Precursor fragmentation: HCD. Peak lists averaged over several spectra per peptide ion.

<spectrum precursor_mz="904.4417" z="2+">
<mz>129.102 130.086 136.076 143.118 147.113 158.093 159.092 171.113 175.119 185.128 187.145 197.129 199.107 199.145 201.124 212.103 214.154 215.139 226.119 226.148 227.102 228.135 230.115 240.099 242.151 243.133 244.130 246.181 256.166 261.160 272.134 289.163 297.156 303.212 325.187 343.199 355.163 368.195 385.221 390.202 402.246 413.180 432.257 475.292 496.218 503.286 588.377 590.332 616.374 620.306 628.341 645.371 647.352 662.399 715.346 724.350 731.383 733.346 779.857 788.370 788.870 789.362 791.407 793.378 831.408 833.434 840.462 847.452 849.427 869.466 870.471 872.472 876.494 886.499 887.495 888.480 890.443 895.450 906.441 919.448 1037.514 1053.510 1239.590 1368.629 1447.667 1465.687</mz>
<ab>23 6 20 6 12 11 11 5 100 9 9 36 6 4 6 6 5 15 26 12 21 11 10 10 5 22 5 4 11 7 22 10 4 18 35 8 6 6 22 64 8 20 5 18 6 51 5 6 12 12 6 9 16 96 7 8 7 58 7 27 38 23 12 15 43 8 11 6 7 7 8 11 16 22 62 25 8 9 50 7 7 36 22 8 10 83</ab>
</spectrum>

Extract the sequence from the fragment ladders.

Precursor at m/z 904.4417 and 2+, hence neutral mass 1806.869 Da.

y-ion ladder, read starting at the C-terminus, from H2O plus a proton (19.018):
y1 175.119: +156.101 = R
y2 303.212: +128.093 = K
y3 432.257: +129.045 = E
y5 647.352: +215.095 = a gap that could be N + T, or Q + S
y6 833.434: +186.082 = W
y7 906.441: +73.007 = G(+15.99)
y8 1053.510: +147.069 = F
y9 1239.590: +186.080 = W
y10 1368.629: +129.039 = E
y11 1465.687: +97.058 = P
From the end of the y ladder to the whole peptide (MH+): 342.19 = a gap that could be R + W

b series, reading in from the N-terminus, initial value a proton (1.007):
b2 215.139: +214.132 = a gap that could be L/I + T
b3 343.199: +128.060 = Q

Partial sequence: [gap 214.132]QPEWFG[Oxidation]W[gap 215.095]EKR.

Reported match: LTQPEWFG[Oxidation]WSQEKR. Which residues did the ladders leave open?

LT accounts for the 214.132 gap (calc. 214.132).
SQ accounts for the 215.095 gap (calc. 215.091).
Calculated mass 1806.869 Da; observed 1806.869 Da.

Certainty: 0.99
Fragment ions: 158.093 -> y1-NH3; 159.092 -> imm W; 175.119 -> y1; 187.145 -> a2; 197.129 -> b2-H2O; 199.107 -> PE-CO internal; 212.103 -> TQ-H2O internal; 215.139 -> b2; 226.119 -> QP internal; 227.102 -> PE internal; 230.115 -> TQ internal; 303.212 -> y2; 325.187 -> b3-H2O; 343.199 -> b3; 355.163 -> QPE internal; 413.180 -> PEW internal; 432.257 -> y3; 620.306 -> y9++; 647.352 -> y5; 724.350 -> y11-H2O++; 733.346 -> y11++; 788.370 -> y12-H2O++; 788.870 -> y12-NH3++; 789.362 -> y12-NH3++ iso1; 833.434 -> y6; 906.441 -> y7; 1053.510 -> y8; 1239.590 -> y9; 1368.629 -> y10; 1447.667 -> y11-H2O; 1465.687 -> y11